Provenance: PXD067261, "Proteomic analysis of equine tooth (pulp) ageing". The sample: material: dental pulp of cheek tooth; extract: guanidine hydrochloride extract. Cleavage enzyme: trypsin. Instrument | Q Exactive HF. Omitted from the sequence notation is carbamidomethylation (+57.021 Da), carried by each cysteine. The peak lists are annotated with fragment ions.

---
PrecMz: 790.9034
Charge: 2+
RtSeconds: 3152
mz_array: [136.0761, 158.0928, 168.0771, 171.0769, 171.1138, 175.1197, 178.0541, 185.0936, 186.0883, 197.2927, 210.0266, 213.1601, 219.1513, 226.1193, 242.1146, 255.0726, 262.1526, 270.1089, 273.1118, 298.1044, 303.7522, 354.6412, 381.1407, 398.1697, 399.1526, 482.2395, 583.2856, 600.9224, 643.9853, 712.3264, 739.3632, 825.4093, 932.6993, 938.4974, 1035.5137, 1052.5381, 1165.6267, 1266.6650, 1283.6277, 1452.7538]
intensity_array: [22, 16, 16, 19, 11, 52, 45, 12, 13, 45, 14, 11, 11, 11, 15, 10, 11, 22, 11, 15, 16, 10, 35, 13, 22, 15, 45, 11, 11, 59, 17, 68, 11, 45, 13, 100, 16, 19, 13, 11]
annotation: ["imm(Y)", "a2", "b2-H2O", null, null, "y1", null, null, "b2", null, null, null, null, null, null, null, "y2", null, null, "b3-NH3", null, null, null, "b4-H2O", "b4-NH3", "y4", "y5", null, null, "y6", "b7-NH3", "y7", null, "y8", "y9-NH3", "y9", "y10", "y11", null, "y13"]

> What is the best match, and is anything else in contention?
* QGETLNLLETGYSR [secure]

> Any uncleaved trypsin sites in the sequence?
No.